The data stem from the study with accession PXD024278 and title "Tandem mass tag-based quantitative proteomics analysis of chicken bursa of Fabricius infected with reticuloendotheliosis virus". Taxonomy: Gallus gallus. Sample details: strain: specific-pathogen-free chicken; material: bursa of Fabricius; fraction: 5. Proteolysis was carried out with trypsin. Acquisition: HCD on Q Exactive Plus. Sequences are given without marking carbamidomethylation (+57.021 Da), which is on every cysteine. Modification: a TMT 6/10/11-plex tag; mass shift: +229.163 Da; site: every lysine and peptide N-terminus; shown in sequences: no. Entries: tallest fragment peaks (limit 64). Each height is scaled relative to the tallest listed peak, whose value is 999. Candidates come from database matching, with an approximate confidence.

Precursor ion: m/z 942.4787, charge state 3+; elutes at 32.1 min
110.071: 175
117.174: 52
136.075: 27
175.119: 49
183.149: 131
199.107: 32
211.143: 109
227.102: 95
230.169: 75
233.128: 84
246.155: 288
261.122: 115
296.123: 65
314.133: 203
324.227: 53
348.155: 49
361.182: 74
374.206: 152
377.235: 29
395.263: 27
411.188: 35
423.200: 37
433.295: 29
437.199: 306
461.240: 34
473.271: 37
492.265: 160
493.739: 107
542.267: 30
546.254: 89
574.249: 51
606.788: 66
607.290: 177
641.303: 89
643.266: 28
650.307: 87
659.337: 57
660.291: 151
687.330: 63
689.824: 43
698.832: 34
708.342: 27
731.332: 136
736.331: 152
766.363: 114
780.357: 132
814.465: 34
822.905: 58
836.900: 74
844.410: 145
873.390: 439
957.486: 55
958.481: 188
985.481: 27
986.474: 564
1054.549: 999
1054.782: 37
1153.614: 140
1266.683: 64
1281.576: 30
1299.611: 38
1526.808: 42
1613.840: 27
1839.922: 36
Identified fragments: y1 +R at 175.119; y2 +A at 246.155; y3 +D at 361.182; y6 +PSD at 660.291; y7 +A at 731.332; y8 +I at 844.410; y9 +I at 957.486; y10 +P at 1054.549; y11 +V at 1153.614; y12 +L at 1266.683; y14 +PY at 1526.808; y15 +S at 1613.840; y17 +PE at 1839.922; b1 +F at 377.235; b2 +N[Deamidated] at 492.265; b3 +D at 607.290; b4 +E at 736.331; b5 +H at 873.390; b5 2+ at 437.199; b6 +I at 986.474; b6 2+ at 493.739; b7 2+ +P at 542.267; b8 2+ +E at 606.788; b9 +S at 1299.611; b9 2+ at 650.307; b10 2+ +P at 698.832; b11 2+ +Y at 780.357; b12 2+ +L at 836.900; y6-NH3 at 643.266; b9-H2O at 1281.576; b9-H2O 2+ at 641.303; b10-H2O 2+ at 689.824; a6 at 958.481; internal IP-CO at 183.149; internal PE-CO at 199.107; internal IP at 211.143; internal PE at 227.102; internal PY-CO at 233.128; internal PY at 261.122; internal PES-H2O at 296.123; internal PES at 314.133; internal PII at 324.227; internal SPY at 348.155; internal PYL at 374.206; internal PIIA at 395.263; internal PESP at 411.188; internal SPYL at 461.240; internal PYLV at 473.271; internal PESPY at 574.249; internal PESPYL at 687.330; imm. H at 110.071; imm. Y at 136.075; cleaved tag at 230.169
Candidate peptides:
#1 FN[Deamidated]DEHIPESPYLVPIIAPSDDAR (confident)
Mods: deamidation on N2; Elemental formula: C125[13C]4H194N29[15N]O41; Theoretical neutral mass: 2824.4122 Da; Error: +0.7 ppm; Neutral mass: 2824.414 Da